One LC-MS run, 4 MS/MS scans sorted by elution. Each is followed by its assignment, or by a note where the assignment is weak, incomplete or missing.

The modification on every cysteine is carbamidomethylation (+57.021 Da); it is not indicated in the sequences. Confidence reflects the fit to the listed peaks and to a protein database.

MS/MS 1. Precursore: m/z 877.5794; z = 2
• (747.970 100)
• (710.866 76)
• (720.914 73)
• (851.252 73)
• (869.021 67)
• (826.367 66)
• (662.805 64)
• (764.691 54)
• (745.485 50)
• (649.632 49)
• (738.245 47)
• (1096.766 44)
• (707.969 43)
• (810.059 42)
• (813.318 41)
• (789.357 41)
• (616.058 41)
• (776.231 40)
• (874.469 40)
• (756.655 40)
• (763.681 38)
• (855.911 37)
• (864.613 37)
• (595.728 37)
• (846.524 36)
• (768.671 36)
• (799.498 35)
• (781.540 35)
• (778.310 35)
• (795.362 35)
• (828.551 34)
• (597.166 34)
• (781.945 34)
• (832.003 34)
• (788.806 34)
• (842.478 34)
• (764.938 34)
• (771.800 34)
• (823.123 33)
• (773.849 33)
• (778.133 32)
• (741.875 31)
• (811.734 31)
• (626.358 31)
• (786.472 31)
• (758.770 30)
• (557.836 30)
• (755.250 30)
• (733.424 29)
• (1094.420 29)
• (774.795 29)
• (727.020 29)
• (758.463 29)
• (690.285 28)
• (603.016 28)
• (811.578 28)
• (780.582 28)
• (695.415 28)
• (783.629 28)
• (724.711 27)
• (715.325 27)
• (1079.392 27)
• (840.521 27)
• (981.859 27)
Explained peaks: none
Peptide: no confident match
Observed mass: 1753.144 Da

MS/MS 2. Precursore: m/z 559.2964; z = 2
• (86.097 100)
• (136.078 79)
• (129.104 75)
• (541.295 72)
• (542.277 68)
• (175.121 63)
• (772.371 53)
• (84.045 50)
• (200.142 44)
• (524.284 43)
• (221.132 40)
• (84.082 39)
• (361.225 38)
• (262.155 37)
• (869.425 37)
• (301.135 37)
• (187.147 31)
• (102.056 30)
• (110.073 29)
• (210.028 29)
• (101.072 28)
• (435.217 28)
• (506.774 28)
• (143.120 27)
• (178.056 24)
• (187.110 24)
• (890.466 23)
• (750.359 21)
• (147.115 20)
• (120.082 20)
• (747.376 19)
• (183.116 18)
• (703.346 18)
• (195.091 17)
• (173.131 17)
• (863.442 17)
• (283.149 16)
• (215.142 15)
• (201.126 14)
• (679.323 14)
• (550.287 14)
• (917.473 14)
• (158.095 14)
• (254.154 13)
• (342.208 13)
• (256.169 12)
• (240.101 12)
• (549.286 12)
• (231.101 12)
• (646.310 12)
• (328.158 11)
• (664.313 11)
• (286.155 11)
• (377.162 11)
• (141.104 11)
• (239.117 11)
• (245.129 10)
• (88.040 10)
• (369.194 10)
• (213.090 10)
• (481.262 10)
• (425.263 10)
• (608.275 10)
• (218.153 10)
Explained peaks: none
Peptide: no peptide assigned
Observed mass: 1116.578 Da

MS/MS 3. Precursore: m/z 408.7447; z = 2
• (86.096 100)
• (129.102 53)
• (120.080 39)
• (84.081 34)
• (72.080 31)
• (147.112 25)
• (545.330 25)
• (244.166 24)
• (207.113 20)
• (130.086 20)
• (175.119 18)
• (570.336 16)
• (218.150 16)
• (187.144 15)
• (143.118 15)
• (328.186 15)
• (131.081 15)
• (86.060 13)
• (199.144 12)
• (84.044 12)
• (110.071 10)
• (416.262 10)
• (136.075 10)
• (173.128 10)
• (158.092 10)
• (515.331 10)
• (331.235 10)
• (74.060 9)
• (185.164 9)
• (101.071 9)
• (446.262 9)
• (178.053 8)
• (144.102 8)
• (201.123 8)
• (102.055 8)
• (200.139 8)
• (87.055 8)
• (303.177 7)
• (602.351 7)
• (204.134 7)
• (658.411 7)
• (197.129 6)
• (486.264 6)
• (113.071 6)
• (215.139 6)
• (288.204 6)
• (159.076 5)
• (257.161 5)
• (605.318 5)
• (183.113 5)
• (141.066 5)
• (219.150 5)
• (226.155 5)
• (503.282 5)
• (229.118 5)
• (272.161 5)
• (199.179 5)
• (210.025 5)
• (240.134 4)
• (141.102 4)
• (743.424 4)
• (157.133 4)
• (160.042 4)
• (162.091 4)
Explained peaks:
y1+ +K	147.112
y3+ +AI	331.235
y4+ +D	446.262
y5+ +V	545.330
y6+ +L	658.411
b2+ +AS	159.076
b3+ +L	272.161
y1-H2O+	129.102
y1-NH3+	130.086
b2-H2O+	141.066
a2+	131.081
a3+	244.166
int LVD	328.186
immonium V	72.080
immonium K-NH3	84.081
immonium L/I	86.096
Peptide: ASLVDAIK - medium, 75%
Observed mass: 815.475 Da

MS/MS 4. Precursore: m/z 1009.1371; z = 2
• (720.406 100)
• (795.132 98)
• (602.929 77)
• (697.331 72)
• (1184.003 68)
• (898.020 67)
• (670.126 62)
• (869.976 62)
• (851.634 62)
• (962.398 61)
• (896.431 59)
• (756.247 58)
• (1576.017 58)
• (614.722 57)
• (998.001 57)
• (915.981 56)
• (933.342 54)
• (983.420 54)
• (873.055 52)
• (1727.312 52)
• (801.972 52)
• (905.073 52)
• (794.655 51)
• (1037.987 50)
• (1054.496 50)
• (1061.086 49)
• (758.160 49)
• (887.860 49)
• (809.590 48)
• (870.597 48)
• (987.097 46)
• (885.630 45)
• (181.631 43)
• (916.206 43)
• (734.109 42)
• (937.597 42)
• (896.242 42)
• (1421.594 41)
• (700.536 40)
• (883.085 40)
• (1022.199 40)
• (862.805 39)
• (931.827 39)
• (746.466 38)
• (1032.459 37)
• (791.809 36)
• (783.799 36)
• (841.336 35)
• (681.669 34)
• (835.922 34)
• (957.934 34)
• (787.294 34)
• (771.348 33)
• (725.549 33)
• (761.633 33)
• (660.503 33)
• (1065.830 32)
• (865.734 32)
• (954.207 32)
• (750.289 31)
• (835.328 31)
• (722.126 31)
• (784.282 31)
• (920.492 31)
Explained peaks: none
Peptide: unknown
Observed mass: 2016.260 Da

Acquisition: The sample comes from Mus musculus. Recorded for this sample: material: keratinocytes; genotype: Cre-inducible TurboID-MAP3K1 transgenic. Proteolytic enzyme: trypsin. These are HCD spectra acquired on Orbitrap Eclipse.